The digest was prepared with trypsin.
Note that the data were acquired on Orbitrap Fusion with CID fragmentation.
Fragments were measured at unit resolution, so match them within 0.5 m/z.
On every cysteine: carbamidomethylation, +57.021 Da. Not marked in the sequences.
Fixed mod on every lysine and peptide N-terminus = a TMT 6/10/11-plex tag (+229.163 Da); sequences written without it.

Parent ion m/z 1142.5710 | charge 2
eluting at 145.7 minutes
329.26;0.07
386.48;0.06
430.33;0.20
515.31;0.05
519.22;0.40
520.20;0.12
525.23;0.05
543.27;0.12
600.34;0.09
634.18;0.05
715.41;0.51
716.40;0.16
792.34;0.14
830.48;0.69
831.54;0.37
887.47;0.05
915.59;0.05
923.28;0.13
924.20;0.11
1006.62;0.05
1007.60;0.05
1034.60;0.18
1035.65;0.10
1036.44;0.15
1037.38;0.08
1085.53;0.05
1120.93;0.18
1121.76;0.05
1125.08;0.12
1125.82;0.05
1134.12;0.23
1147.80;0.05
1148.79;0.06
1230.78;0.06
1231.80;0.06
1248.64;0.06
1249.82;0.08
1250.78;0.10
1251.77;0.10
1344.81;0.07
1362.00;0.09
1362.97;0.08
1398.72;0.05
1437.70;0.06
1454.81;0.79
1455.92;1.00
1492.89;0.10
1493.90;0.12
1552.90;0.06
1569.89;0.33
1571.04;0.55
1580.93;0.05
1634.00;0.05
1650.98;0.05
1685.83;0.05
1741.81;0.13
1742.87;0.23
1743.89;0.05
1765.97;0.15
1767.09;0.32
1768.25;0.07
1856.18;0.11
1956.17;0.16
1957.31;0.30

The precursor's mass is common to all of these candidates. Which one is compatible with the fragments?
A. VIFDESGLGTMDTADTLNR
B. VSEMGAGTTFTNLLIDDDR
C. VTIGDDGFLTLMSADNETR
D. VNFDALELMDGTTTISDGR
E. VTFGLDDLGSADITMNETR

C
Ion matches (b and y): 7 for A, 3 for B, 24 for C, 3 for D and 8 for E.

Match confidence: firm
Ion assignments: 329.26 (b1); 430.33 (b2); 515.31 (a3); 519.22 (y4); 520.20 (y4 iso1); 543.27 (b3); 600.34 (b4); 634.18 (y5); 715.41 (b5); 716.40 (b5 iso1); 792.34 (y7); 830.48 (b6); 831.54 (b6 iso1); 887.47 (b7); 923.28 (y8); 1006.62 (a8); 1034.60 (b8); 1035.65 (b8 iso1); 1036.44 (y9); 1037.38 (y9 iso1); 1147.80 (b9); 1230.78 (b10-H2O); 1231.80 (b10-H2O iso1); 1248.64 (b10); 1250.78 (y11); 1344.81 (b11-NH3); 1437.70 (y13-NH3); 1454.81 (y13); 1492.89 (b12); 1569.89 (y14); 1650.98 (b14); 1741.81 (y16); 1765.97 (b15)